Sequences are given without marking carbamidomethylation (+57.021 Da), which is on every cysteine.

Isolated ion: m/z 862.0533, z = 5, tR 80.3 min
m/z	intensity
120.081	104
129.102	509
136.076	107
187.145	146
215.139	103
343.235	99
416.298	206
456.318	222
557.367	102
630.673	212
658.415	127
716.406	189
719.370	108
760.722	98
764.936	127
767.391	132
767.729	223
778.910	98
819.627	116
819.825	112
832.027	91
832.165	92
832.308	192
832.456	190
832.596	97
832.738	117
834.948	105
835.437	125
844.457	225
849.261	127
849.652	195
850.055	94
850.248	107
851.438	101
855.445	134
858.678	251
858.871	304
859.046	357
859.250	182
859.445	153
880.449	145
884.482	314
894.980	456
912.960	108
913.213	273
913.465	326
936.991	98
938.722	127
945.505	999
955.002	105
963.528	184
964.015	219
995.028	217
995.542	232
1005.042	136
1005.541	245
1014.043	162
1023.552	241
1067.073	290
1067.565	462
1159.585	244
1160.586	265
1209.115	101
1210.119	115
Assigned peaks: 416.30 [y3 +LRK] | 716.41 [y6 +NAD] | 844.46 [y14(2+)] | 894.98 [y15(2+) +T] | 945.51 [y16(2+) +T] | 630.67 [y16(3+)] | 995.03 [y17(2+) +V] | 1023.55 [y18(2+) +G] | 1067.07 [y19(2+) +S] | 760.72 [y20(3+) +M[Oxidation]] | 215.14 [b2 +TL] | 343.24 [b3 +K] | 456.32 [b4 +L] | 557.37 [b5 +T] | 658.42 [b6 +T] | 834.95 [b15(2+)] | 884.48 [b16(2+) +V] | 963.53 [b18(2+) +SA] | 1014.04 [b19(2+) +T] | 1159.59 [b22(2+) +M[Oxidation]SG] | 1209.12 [b23(2+) +V] | 129.10 [y1-H2O] | 936.99 [y16-NH3(2+)] | 955.00 [b18-NH3(2+)] | 1005.04 [b19-H2O(2+)] | 1005.54 [b19-NH3(2+)] | 187.15 [a2] | 120.08 [imm. F] | 136.08 [imm. Y] | 1067.57 [y19(2+) iso1]
Assignment: TLKLTTPTYGDLNHLVSATM[Oxidation]SGVTTCLRFPGQLNADLRK, fairly high
Formula: C187H309N53O59S2; Monoisotopic mass: 4305.2250 Da; Precursor error: +1.2 ppm; Explained intensity: 55%; Backbone bonds with an ion: 17 of 38; Observed mass: 4305.230 Da; Residues whose order the peaks leave open: T1-L2, P7-L15, S17-A18, C26-L33, N34-D36, L37-K39

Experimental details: The sample was taken from Homo sapiens. Sample details: extract: K-GG peptide immunoprecipitation; treatment: none. Peptides were generated by digestion with trypsin. Fragmentation was done with HCD.